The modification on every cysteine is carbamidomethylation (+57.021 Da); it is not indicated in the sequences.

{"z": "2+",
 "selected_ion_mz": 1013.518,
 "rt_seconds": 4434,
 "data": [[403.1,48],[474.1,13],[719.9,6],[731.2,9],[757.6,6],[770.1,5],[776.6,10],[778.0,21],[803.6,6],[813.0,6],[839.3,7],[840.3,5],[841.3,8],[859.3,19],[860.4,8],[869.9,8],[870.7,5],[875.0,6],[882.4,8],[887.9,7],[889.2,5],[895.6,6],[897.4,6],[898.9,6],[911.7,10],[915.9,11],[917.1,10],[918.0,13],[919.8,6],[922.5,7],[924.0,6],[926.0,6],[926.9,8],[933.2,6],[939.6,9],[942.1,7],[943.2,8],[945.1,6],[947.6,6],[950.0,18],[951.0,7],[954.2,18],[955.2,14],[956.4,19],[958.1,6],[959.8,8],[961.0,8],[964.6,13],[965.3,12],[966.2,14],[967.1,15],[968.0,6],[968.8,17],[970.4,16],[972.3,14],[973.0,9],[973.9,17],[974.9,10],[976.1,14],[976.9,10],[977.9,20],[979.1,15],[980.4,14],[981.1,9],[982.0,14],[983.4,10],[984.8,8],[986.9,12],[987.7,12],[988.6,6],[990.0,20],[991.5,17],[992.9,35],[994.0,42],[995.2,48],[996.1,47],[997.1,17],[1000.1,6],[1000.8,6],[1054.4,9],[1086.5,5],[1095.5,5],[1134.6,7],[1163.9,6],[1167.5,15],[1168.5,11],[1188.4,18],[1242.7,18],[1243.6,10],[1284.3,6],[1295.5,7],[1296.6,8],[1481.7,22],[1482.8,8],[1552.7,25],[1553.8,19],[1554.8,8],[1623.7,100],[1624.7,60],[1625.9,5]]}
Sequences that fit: {"IAELEAENALLKGEAAPTEG": 0.90}
Modifications: none
Theoretical neutral mass: 2025.0266 Da
Neutral mass: 2025.021 Da
Peak annotations: y4 at 403.1 | y5 at 474.1 | y8 at 731.2 | y9 at 859.3 | y10 at 972.3 | b10 at 1054.4 | b11 at 1167.5 | b12 at 1295.5 | b14 at 1481.7 | b15 at 1552.7 | b16 at 1623.7 | b19++ at 976.1 | y9-H2O at 841.3 | y9 M+1 at 860.4 | b11 M+1 at 1168.5 | b14 M+1 at 1482.8 | b15 M+1 at 1553.8 | b16 M+1 at 1624.7

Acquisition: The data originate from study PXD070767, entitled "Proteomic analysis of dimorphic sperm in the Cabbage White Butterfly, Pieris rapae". The sample was sourced from Pieris rapae rapae. The study characterizes the sperm proteome of the Cabbage White butterfly, comparing fertilizing eupyrene sperm with anucleate apyrene sperm. Sperm morphs were separated by panning from wild-caught adult males, pooled three males per biological replicate (six per morph), and analyzed label-free with technical replicates. Sample conditions: health: wild-caught adult male. Digestion protease: trypsin. Fragmentation was carried out by CID, with Orbitrap Fusion Lumos as the instrument. Fragments were measured at unit resolution, so match them within 0.5 m/z.